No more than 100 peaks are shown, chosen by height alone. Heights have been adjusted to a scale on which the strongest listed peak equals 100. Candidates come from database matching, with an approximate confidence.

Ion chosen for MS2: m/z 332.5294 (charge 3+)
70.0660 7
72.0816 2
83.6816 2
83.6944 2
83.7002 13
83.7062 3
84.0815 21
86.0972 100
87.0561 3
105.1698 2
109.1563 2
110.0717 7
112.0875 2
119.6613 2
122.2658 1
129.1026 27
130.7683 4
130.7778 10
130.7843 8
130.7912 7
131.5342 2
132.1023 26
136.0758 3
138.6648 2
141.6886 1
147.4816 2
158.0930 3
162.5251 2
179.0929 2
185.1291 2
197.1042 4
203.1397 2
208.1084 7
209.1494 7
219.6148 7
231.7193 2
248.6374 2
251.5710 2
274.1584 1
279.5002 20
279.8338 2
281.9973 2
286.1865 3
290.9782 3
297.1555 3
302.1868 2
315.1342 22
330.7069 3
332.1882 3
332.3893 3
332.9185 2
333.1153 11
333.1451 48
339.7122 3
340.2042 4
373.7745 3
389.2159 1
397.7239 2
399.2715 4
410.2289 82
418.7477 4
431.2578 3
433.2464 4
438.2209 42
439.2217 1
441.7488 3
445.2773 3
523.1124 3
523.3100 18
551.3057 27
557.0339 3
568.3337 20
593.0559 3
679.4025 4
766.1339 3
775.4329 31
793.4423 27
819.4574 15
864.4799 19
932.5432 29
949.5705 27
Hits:
1) GRSHIKNAL	0.99
Mods: none | Monoisotopic mass: 994.5672 Da | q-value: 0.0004 | Source protein: 55 kDa erythrocyte membrane protein (MPP1, Q00013) | Protein's organism: Homo sapiens
Marked peaks: 86.0972 = immonium L/I | 410.2289 = a4 | 438.2209 = b4 | 775.4329 = b7-H2O | 793.4423 = b7 | 551.3057 = b5 | 132.1023 = y1 | 84.0815 = immonium K-NH3 | 864.4799 = b8 | 523.3100 = a5 | 110.0717 = immonium H | 219.6148 = b4^2 | 340.2042 = b6^2 | 197.1042 = b2-NH3 | 679.4025 = b6 | 445.2773 = y4 | 87.0561 = immonium N | 112.0875 = immonium R-NH3 | 203.1397 = y2 | 185.1291 = y2-H2O | 439.2217 = b4 isotope

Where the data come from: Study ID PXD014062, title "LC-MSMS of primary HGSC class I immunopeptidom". The origin of the sample is Homo sapiens. Sample conditions: material: ovarian tumor tissue; clinical group: high-grade serous ovarian carcinoma; extract: MHC class I immunoprecipitated peptides (W6/32). Note that the peptides were measured with no protease digestion. Recorded on Q Exactive HF.